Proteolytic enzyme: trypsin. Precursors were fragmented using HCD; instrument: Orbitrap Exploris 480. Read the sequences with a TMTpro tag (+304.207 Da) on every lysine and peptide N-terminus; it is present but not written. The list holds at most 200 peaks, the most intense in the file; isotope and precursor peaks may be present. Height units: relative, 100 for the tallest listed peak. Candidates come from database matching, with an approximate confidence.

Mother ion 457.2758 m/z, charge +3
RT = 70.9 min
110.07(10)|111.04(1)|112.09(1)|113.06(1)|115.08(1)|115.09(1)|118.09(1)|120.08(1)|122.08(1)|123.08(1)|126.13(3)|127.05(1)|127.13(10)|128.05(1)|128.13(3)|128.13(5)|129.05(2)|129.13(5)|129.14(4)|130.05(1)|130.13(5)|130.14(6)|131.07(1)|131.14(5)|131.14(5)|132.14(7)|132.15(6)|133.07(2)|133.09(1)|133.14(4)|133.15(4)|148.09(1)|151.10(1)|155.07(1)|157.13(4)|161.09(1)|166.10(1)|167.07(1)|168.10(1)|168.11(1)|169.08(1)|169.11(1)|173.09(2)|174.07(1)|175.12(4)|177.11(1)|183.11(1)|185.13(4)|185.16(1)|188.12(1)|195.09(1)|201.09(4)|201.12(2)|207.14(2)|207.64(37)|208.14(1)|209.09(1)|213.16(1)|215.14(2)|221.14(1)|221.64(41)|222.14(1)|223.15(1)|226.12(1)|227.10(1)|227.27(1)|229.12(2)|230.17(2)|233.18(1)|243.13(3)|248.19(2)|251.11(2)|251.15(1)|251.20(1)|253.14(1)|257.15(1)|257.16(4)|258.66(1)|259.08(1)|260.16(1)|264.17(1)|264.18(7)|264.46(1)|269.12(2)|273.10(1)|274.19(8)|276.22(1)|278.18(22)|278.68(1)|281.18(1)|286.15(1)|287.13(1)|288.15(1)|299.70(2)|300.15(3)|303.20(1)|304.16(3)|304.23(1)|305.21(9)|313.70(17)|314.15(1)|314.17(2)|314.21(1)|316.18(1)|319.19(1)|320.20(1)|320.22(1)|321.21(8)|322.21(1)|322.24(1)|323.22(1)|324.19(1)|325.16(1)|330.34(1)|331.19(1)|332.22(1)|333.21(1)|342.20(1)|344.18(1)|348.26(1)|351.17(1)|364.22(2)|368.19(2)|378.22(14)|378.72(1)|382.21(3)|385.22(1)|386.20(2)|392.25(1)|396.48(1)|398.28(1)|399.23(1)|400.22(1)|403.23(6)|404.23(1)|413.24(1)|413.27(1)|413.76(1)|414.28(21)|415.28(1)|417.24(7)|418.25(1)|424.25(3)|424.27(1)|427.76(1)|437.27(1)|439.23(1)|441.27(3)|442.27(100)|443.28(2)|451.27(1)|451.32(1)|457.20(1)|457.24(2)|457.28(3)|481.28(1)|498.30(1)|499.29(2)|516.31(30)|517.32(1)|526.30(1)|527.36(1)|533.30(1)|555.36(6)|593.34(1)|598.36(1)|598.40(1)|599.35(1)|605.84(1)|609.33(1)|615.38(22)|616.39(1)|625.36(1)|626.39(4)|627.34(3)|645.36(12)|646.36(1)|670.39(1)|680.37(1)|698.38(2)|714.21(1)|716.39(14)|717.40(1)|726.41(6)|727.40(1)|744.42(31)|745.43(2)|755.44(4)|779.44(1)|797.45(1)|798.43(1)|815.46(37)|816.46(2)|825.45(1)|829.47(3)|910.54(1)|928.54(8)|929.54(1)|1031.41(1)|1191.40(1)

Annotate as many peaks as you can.
118.09 y1+ | 274.19 y2+ | 403.23 y3+ | 516.31 y4+ | 258.66 y4++ | 615.38 y5+ | 744.42 y6+ | 815.46 y7+ | 928.54 y8+ | 442.27 b1+ | 221.64 b1++ | 555.36 b2+ | 278.18 b2++ | 626.39 b3+ | 313.70 b3++ | 755.44 b4+ | 378.22 b4++ | 427.76 b5++ | 257.16 y2-NH3+ | 385.22 y3-H2O+ | 386.20 y3-NH3+ | 498.30 y4-H2O+ | 499.29 y4-NH3+ | 598.36 y5-NH3+ | 726.41 y6-H2O+ | 727.40 y6-NH3+ | 797.45 y7-H2O+ | 798.43 y7-NH3+ | 910.54 y8-H2O+ | 414.28 a1+ | 527.36 a2+ | 598.40 a3+ | 451.27 precursor-H2O+++ | 457.28 precursor+++ | 157.13 int. LA-CO | 173.09 int. AE-CO | 185.13 int. LA | 185.16 int. VL-CO | 201.09 int. AE | 201.12 int. EV-CO | 213.16 int. VL | 215.14 int. LE-CO | 229.12 int. EV | 243.13 int. LE | 286.15 int. ER | 300.15 int. AEV | 314.17 int. LAE | 324.19 int. EVL-H2O | 342.20 int. EVL | 399.23 int. LER | 413.24 int. LAEV | 110.07 immonium H | 112.09 immonium R-NH3 | 305.21 intact tag | 126.13 tag reporter | 127.13 tag reporter | 128.13 tag reporter | 128.13 tag reporter | 129.13 tag reporter | 129.14 tag reporter | 130.13 tag reporter | 130.14 tag reporter | 131.14 tag reporter | 131.14 tag reporter | 132.14 tag reporter | 132.15 tag reporter | 133.14 tag reporter | 133.15 tag reporter | 222.14 b1++ M+1 | 278.68 b2++ M+1 | 378.72 b4++ M+1 | 404.23 y3+ M+1 | 415.28 a1+ M+1 | 443.28 b1+ M+1 | 517.32 y4+ M+1 | 616.39 y5+ M+1 | 745.43 y6+ M+1 | 816.46 y7+ M+1 | 929.54 y8+ M+1

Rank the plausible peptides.
HLAEVLERV
ID confidence: very strong

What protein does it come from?
E3 ubiquitin-protein ligase BRE1A (RNF20, Q5VTR2), residues 291 to 299.

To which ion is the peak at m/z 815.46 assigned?
At m/z 815.46 the ion is y7+, which denotes the last 7 residues (AEVLERV), charge 1+.

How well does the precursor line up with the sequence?
Taking 457.2756 as the calculated m/z, the error equals +0.4 ppm.